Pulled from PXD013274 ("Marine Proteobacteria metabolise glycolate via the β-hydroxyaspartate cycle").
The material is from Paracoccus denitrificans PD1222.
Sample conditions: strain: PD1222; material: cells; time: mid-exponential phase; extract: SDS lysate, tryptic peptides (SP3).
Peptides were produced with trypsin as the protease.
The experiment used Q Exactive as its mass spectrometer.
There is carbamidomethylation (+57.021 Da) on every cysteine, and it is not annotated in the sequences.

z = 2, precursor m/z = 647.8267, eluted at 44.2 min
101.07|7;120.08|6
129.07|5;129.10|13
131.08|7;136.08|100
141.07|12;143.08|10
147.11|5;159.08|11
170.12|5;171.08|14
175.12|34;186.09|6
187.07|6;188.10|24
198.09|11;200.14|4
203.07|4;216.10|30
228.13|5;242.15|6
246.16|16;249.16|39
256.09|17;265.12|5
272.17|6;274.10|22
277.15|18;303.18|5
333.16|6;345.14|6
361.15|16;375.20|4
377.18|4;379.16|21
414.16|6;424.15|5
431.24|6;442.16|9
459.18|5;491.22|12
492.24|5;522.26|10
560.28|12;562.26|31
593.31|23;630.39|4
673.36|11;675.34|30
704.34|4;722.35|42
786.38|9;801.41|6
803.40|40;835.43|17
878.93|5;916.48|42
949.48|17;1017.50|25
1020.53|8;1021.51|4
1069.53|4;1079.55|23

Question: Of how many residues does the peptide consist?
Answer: Number of residues: 11.

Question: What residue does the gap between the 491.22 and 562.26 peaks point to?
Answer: A difference of 71.04 is observed; it matches alanine (A), residue mass 71.04.

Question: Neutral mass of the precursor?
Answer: It is 1293.639 Da, since (m/z − 1.00728) × 2 gives that value.

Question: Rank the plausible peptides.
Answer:
* NTYLQLANSDR (high, 90%)

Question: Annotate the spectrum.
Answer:
101.07,imm Q
136.08,imm Y
175.12,y1+
186.09,AN internal
188.10,a2+
198.09,b2-H2O+
203.07,SD internal
216.10,b2+
242.15,LQ internal
249.16,YL-CO internal
265.12,TY internal
277.15,YL internal
361.15,b3-H2O+
377.18,y3+
379.16,b3+
491.22,y4+
492.24,b4+
562.26,y5+
675.34,y6+
786.38,y7-NH3+
803.40,y7+
916.48,y8+
1079.55,y9+